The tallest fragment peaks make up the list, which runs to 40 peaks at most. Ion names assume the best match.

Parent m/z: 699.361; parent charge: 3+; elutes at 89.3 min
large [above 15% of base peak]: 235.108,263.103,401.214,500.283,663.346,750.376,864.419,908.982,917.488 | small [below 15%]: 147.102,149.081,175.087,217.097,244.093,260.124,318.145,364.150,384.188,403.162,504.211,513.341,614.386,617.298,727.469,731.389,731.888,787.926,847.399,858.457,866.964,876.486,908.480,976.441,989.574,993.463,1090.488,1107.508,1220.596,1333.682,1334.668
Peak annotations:
y3 +PRE 401.21
y4 +V 500.28
y5 +Y 663.35
y6 +S 750.38
y7 +N 864.42
y8 +E 993.46
y9 +N 1107.51
y10 +L 1220.60
y11 +L 1333.68
y12^2 +K 731.39
y13^2 +I 787.93
y15^2 +GT 866.96
y16^2 +T 917.49
b2 +DF 263.10
b3 +T 364.15
b8 876.49
b9 +L 989.57
y3-NH3 384.19
y7-NH3 847.40
y8-NH3 976.44
y9-NH3 1090.49
y16-H2O^2 908.48
y16-NH3^2 908.98
b4-H2O 403.16
b5-H2O 504.21
b6-H2O 617.30
a2 235.11
internal NE 244.09
internal TGT 260.12
y12^2 M+1 731.89
Rank 1: DFTGTIKLLNENSYVPRE (0.99)
Mods: none
Chemical formula: C93H146N24O31
Calculated mass: 2095.0586 Da
Matched intensity: 89%
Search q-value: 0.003
Source protein: Transferrin receptor protein 1 (TFRC, P02786)
Location: 139-156
Observed mass: 2095.061 Da
Order not shown by the fragments: D1-F2, G4-T5, P16-E18

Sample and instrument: The sample comes from Homo sapiens. Sample details: strain: HMy2.C1R transfected with HLA-B*40:02; material: B lymphoblastoid cells; extract: HLA class I-bound peptides (W6/32 immunoaffinity, acid elution). Protease: none. Which instrument and fragmentation? Q Exactive and HCD.